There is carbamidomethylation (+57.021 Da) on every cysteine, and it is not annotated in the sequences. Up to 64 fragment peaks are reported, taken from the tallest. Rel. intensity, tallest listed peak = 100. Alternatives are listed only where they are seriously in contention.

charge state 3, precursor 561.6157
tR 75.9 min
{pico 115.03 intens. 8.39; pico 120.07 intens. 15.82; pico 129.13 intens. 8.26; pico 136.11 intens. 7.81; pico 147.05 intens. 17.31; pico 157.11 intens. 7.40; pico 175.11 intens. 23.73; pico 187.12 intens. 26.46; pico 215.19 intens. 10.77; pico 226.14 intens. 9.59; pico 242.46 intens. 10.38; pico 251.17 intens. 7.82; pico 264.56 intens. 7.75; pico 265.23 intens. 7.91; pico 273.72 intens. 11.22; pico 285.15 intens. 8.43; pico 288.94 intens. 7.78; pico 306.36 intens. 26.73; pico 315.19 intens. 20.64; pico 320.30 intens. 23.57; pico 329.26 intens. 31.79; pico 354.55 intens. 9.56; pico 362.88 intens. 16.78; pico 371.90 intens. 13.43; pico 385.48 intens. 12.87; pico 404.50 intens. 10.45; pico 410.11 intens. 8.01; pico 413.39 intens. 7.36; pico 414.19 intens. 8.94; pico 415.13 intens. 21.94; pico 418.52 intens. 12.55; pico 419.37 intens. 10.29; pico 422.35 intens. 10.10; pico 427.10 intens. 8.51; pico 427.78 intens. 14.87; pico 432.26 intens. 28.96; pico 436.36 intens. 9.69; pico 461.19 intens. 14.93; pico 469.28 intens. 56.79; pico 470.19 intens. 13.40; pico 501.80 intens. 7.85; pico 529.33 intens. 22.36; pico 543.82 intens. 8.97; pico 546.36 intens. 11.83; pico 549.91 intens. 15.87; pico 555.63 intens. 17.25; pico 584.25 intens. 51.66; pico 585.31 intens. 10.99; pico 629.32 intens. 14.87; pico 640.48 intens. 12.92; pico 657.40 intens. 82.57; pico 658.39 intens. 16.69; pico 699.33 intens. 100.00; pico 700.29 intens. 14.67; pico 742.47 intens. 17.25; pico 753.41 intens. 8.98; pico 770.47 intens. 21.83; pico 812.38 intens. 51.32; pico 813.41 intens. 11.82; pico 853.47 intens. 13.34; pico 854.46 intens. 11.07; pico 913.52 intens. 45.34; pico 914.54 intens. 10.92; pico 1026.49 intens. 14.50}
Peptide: QRFPQLTLDDYMR
How sure: confident
PTMs: none | Formula: C74H115N21O22S | Error: +0.4 ppm | Bond coverage: 10 of 12 | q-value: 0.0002 | Protein: PDZ domain-containing protein (N4G62_18260, A0ABU5LW54) | Location: 423-435 | Residues whose order the peaks leave open: Q1-R2, Y11-M12
Assigned peaks:
ion	m/z
y5	699.33
b5	657.40
y3	469.28
y4	584.25
y6	812.38
y7	913.52
b5++	329.26
b3	432.26
y1	175.11
b4	529.33
b6	770.47
p-H2O+++	555.63
b5 13C	658.39
immonium F	120.07
y5 13C	700.29
y8	1026.49
y3 13C	470.19
b7-H2O	853.47
y6 13C	813.41
y4 13C	585.31
y7 13C	914.54
b7++	436.36
b2	285.15
b4++	265.23
immonium Y	136.11
y1-H2O	157.11

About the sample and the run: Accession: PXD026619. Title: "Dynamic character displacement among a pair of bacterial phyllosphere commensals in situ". Species listed for the study: Rhizobium sp. Leaf68 and Sphingomonas sp. Leaf257. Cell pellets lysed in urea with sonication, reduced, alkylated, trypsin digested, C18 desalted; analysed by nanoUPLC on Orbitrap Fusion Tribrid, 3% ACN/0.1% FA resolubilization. Protein cleavage by trypsin. Fragment spectra were generated by HCD and measured on Orbitrap Fusion. MS2 resolution: low (0.5 m/z tolerance).